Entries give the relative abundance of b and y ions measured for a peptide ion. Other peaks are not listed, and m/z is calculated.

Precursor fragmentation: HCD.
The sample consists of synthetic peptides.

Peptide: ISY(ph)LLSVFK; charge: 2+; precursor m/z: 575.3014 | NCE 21
147.113: 100 y1
201.123: 549 b2
294.181: 200 y2
444.153: 80 b3
480.282: 539 y4
518.759: 480 y8(2+)
557.237: 120 b4
593.366: 90 y5
670.321: 200 b5
706.450: 70 y6
949.479: 769 y7
1036.511: 999 y8

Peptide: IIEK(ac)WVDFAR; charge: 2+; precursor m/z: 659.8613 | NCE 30
175.119: 70 y1
227.175: 330 b2
246.156: 70 y2
356.218: 70 b3
393.224: 180 y3
482.256: 120 y7(2+)
508.251: 340 y4
526.324: 110 b4
546.777: 80 y8(2+)
603.319: 80 y9(2+)
607.320: 410 y5
712.403: 40 b5
793.399: 849 y6
811.471: 20 b6
963.505: 400 y7
1092.547: 999 y8
1205.631: 90 y9

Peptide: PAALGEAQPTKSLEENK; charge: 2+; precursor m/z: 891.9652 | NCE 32
147.113: 91 y1
169.097: 376 b2
240.134: 999 b3
261.156: 272 y2
353.218: 221 b4
390.198: 78 y3
410.240: 78 b5
519.241: 104 y4
539.282: 208 b6
576.306: 13 b12(2+)
610.320: 169 b7
632.325: 65 y5
687.349: 26 y12(2+)
697.370: 13 b14(2+)
715.860: 39 y13(2+)
719.357: 182 y6
738.378: 246 b8
761.891: 26 b15(2+)
772.402: 78 y14(2+)
807.920: 117 y15(2+)
818.912: 39 b16(2+)
835.431: 13 b9
843.439: 65 y16(2+)
847.452: 91 y7
936.479: 26 b10
948.500: 52 y8
1045.552: 753 y9
1064.573: 26 b11
1151.605: 13 b12
1173.611: 39 y10
1244.648: 195 y11
1264.690: 39 b13
1373.691: 78 y12
1393.732: 39 b14
1430.712: 324 y13
1522.775: 52 b15
1543.796: 78 y14
1614.833: 26 y15

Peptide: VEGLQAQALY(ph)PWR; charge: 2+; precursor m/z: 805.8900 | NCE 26
175.119: 140 y1
229.118: 220 b2
286.140: 400 b3
399.224: 200 b4
458.251: 969 y3
527.282: 210 b5
598.320: 180 b6
606.782: 110 y9(2+)
663.324: 30 y10(2+)
691.834: 130 y11(2+)
701.281: 659 y4
726.378: 140 b7
756.356: 110 y12(2+)
814.365: 539 y5
885.402: 979 y6
910.499: 100 b9
1013.460: 100 y7
1084.498: 999 y8
1153.529: 220 b10
1212.556: 150 y9
1382.662: 180 y11